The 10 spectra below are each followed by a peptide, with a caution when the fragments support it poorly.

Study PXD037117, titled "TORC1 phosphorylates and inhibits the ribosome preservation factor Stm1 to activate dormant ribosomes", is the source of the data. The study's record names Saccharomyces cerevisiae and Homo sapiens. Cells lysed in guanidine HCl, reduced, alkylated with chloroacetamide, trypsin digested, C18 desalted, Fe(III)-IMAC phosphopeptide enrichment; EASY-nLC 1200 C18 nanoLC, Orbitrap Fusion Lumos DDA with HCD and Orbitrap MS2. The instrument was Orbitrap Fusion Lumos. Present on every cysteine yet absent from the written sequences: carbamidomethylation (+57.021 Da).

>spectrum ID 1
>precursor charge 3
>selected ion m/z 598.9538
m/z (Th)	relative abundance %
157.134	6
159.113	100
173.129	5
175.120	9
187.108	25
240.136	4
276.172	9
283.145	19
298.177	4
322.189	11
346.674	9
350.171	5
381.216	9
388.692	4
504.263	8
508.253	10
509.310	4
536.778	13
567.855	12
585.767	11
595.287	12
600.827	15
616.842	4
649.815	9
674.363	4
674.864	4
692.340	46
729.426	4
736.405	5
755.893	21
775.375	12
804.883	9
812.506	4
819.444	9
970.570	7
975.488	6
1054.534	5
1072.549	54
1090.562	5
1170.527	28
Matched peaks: y1 +R 175.120; y2 +F 322.189; y4 +GE 508.253; y5 +S 595.287; y6 +P 692.340; y6++ 346.674; y10 1170.527; y10++ 585.767; y11++ +K 649.815; y13++ +YF 804.883; b2 +SV 187.108; b3 +Y 350.171; y7-H3PO4 775.375; y9-H3PO4 975.488; y10-H3PO4 1072.549; y10-H3PO4++ 536.778; y11-H3PO4++ 600.827; y12-H3PO4++ 674.363; y13-H3PO4++ 755.893; a2 159.113; FK internal 276.172; PSL internal 298.177; y12-H3PO4++ isotope 674.864
Sequence: SVYFKPSLT(ph)PSGEFR (confidence 90%); alternatively SVYFKPS(ph)LTPSGEFR (confidence 5%)
Modified residues: phosphorylation on T9

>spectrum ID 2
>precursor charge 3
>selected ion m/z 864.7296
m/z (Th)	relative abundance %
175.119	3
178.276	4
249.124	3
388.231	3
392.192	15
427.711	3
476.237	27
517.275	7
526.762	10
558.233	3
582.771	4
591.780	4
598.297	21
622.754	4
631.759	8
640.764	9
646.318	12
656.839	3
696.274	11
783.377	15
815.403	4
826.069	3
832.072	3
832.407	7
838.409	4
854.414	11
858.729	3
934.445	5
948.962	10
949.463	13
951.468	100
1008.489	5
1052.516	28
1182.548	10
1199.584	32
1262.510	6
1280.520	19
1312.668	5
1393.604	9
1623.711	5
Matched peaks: y1 +R 175.119; y3 +NV 388.231; y4 +E 517.275; y5 +E 646.318; y6 +H 783.377; y6++ 392.192; y7 +A 854.414; y7++ 427.711; y8 +P 951.468; y8++ 476.237; y9 +T 1052.516; y9++ 526.762; y10 +F 1199.584; y11 +I 1312.668; y11++ 656.839; y17++ 948.962; b6 696.274; b12 1280.520; b12++ 640.764; b13 +I 1393.604; y8-NH3 934.445; b6-H3PO4 598.297; b12-H3PO4 1182.548; b12-H2O 1262.510; b12-H3PO4++ 591.780; b12-H2O++ 631.759; b15-H2O 1623.711; prec-H3PO4+++ 832.072; prec-H2O+++ 858.729; FT internal 249.124; prec-H3PO4+++ isotope 832.407; y17++ isotope 949.463
Sequence: TSSPRS(ph)PPSSSEIFTPAHEENVR (confidence 60%); alternatively TSS(ph)PRSPPSSSEIFTPAHEENVR (confidence 25%); alternatively TS(ph)SPRSPPSSSEIFTPAHEENVR (confidence 10%)

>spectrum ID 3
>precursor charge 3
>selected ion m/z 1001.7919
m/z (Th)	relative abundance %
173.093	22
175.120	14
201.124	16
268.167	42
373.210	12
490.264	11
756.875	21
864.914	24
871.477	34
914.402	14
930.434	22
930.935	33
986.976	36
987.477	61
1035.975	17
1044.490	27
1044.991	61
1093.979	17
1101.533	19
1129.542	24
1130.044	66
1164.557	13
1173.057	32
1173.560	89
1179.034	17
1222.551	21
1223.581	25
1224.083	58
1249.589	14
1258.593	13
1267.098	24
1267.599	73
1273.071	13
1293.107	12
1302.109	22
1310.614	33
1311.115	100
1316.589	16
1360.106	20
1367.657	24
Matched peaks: y1 +R 175.120; y4 +EVS 490.264; y7 +PQR 871.477; y18++ 1035.975; b2 +AT 173.093; b4 +LS 373.210; y14-H3PO4++ 756.875; y16-H3PO4++ 864.914; y17-H3PO4++ 930.434; y18-H3PO4++ 986.976; y19-H3PO4++ 1044.490; y21-H3PO4++ 1129.542; y22-H3PO4++ 1173.057; y23-H3PO4++ 1223.581; y24-H3PO4++ 1267.098; y25-H3PO4++ 1310.614; b3-H2O 268.167; y17-H3PO4++ isotope 930.935; y18-H3PO4++ isotope 987.477; y19-H3PO4++ isotope 1044.991; y23-H3PO4++ isotope 1224.083; y25-H3PO4++ isotope 1311.115
Sequence: ATLSSTSGLDLMSESGEGEIS(ph)PQREVSR (confidence 80%); alternatively ATLSSTSGLDLMSES(ph)GEGEISPQREVSR (confidence 20%)

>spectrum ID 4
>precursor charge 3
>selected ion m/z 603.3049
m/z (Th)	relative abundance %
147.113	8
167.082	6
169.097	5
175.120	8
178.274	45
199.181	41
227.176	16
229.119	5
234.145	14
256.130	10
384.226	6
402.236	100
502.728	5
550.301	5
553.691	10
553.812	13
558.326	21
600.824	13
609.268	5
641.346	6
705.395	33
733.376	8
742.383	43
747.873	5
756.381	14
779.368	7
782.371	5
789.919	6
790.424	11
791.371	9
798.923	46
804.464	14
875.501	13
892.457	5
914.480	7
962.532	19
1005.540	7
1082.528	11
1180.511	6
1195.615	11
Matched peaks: y1 +K 147.113; y2 +S 234.145; y4 +PA 402.236; y6 +GV 558.326; y7 +F 705.395; y8 +V 804.464; y9 +A 875.501; y10 +S 962.532; y11++ +H 550.301; y12++ +T 600.824; y15++ +S(ph)DV 791.371; b2 +IL 227.176; b9++ 502.728; y4-H2O 384.226; y15-H3PO4++ 742.383; y15-H2O++ 782.371; y16-H3PO4++ 798.923; b10-H3PO4 1005.540; a2 199.181; PA internal 169.097; PAS internal 256.130
Sequence: ILS(ph)DVTHSAVFGVPASK (confidence 85%); alternatively ILSDVT(ph)HSAVFGVPASK (confidence 10%)
Modified residues: phosphorylation on S3

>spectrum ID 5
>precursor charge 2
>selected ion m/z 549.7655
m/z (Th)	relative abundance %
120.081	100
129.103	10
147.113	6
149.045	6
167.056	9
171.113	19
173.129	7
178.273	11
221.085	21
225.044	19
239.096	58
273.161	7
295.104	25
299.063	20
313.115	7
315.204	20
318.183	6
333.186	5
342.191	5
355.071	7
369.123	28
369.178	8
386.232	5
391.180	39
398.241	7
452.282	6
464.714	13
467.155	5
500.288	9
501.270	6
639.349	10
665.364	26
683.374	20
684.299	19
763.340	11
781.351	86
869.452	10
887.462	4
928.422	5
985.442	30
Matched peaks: y1 +K 147.113; y3 +PA 315.204; y6 +STT(ph) 684.299; y7 +P 781.351; y7++ 391.180; y8 +F 928.422; y8++ 464.714; y9 +G 985.442; b2 +IG 171.113; b3 +F 318.183; y1-H2O 129.103; y4-H3PO4 398.241; y7-H3PO4 683.374; y7-H2O 763.340; y7-H3PO4++ 342.191; y9-H3PO4 887.462; PSTT(ph) internal 467.155; immonium F 120.081
Sequence: IGFPSTT(ph)PAK (confidence 90%)
Modified residues: phosphorylation on T7

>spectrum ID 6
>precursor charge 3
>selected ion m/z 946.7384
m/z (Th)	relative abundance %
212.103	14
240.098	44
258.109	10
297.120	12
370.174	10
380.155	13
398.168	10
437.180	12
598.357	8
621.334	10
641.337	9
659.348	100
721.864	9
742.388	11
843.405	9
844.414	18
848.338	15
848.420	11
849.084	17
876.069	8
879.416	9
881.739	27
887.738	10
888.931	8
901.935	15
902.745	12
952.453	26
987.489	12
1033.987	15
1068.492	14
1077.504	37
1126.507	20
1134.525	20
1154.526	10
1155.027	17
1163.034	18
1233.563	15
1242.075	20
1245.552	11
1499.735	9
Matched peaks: y6 659.348; y21++ 1126.507; b2 +EQ 258.109; b24++ 1245.552; y6-H2O 641.337; y7-H3PO4 742.388; y10-H3PO4 987.489; y14-H3PO4++ 721.864; y15-H3PO4 1499.735; y17-H3PO4++ 844.414; y18-H3PO4++ 901.935; y19-H3PO4++ 952.453; y20-H3PO4++ 1033.987; y21-H3PO4++ 1077.504; y22-H3PO4++ 1134.525; y23-H3PO4++ 1163.034; y25-H3PO4++ 1242.075; b2-H2O 240.098; b3-H2O 297.120; b4-H2O 398.168
Sequence: EQGTGNSYTDTSGPKETSSAT(ph)PGRDSK (confidence 85%); alternatively another sequence or form (confidence 15%)
Modified residues: phosphorylation on T21

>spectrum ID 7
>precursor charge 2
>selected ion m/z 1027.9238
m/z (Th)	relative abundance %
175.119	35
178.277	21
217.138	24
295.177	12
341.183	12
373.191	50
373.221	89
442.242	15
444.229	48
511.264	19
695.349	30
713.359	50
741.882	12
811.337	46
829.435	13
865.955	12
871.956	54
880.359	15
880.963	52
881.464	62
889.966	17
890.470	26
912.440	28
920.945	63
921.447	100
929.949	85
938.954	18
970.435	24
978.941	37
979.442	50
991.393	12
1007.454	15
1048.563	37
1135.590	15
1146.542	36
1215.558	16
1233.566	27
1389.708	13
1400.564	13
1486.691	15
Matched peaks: y1 +R 175.119; y3 +PT 373.221; y7 811.337; b3 +MLQ 373.191; b4 +A 444.229; y4-H3PO4 442.242; y7-H3PO4 713.359; y8-H3PO4 880.359; y11-H3PO4 1233.566; y12-H3PO4 1400.564; b10-H3PO4 1146.542; a2 217.138; prec-H3PO4++ 978.941; prec-H3PO4++ isotope 979.442
Sequence: MLQAIS(ph)PKQS(ph)PSSS(ph)PTR (confidence 90%)
Modified residues: phosphorylation on S6, phosphorylation on S10 and phosphorylation on S14

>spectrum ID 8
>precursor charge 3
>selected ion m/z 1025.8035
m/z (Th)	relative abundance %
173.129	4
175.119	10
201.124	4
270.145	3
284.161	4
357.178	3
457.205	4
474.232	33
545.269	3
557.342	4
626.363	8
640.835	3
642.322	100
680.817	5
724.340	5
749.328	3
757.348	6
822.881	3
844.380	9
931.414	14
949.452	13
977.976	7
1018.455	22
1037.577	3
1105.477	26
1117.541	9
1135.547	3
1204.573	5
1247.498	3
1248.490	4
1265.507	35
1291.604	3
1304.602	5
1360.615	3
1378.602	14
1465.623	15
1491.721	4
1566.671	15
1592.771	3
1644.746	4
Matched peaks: y1 +R 175.119; y4 +PSD 474.232; y5 +A 545.269; y6 +P 642.322; y7 +D 757.348; y8 +S 844.380; y9 +S 931.414; y10 +S 1018.455; y11 +S 1105.477; y12 +C 1265.507; y13 +L 1378.602; y14 +S 1465.623; y15 +T 1566.671; b2 +VT 201.124; b5 +SLR 557.342; b6 +S(ph) 724.340; b9 +PGA 949.452; b11 +SV 1135.547; y4-NH3 457.205; y12-H2O 1247.498; y12-NH3 1248.490; b3-H2O 270.145; b6-H3PO4 626.363; b11-H3PO4 1037.577; b11-H2O 1117.541; b12-H2O 1204.573; b13-H2O 1291.604; b15-H2O 1491.721; b16-H2O 1592.771; a2 173.129
Sequence: VTSLRS(ph)PGASVSSSLTSLCSSSSDPAPSDR (confidence 95%)
Modified residues: phosphorylation on S6

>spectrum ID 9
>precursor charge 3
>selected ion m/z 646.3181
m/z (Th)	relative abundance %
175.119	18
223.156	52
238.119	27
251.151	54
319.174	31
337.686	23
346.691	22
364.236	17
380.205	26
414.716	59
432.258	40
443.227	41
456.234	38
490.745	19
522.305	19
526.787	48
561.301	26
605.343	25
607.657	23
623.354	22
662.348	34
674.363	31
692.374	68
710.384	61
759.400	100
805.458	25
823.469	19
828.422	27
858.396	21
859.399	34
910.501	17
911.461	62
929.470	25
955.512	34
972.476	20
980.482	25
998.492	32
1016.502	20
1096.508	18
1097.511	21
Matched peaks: y1 +R 175.119; y3 +GS 319.174; y4 +L 432.258; y5 +E 561.301; y6 +T 662.348; y7 +P 759.400; y7++ 380.205; b2 +HI 251.151; b3 +I 364.236; b5 +SA 522.305; b6 +T 623.354; b7 +S 710.384; b8 +L 823.469; b9 +S 910.501; y8-H3PO4 828.422; y8-H3PO4++ 414.716; y9-H3PO4 929.470; y10-H3PO4 1016.502; b6-H2O 605.343; b7-H2O 692.374; b7-H2O++ 346.691; b8-H2O 805.458; a2 223.156
Sequence: HIISATSLSTS(ph)PTELGSR (confidence 98%)
Modified residues: phosphorylation on S11

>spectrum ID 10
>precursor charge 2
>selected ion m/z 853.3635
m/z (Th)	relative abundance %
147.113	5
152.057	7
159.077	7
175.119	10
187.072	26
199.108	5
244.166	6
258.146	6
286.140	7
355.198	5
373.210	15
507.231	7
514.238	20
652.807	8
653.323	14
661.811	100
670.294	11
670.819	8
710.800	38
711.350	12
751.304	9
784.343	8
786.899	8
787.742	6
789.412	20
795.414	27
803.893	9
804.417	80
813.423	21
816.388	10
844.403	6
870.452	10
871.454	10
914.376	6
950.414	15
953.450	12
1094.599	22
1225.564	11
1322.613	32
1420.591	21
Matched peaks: y1 +K 147.113; y3 +PE 373.210; y7 751.304; y8 +Y 914.376; y14 1420.591; y14++ 710.800; b2 +GE 187.072; b3 +V 286.140; y3-H2O 355.198; y7-H3PO4 653.323; y8-H3PO4 816.388; y9-H3PO4 953.450; y13-H3PO4 1225.564; y14-H3PO4 1322.613; y14-H3PO4++ 661.811; y15-H3PO4++ 711.350; a2 159.077; a3 258.146; PGGSAH internal 507.231
Sequence: GEVPGGSAHYGGPS(ph)PEK (confidence 99%)
Modified residues: phosphorylation on S14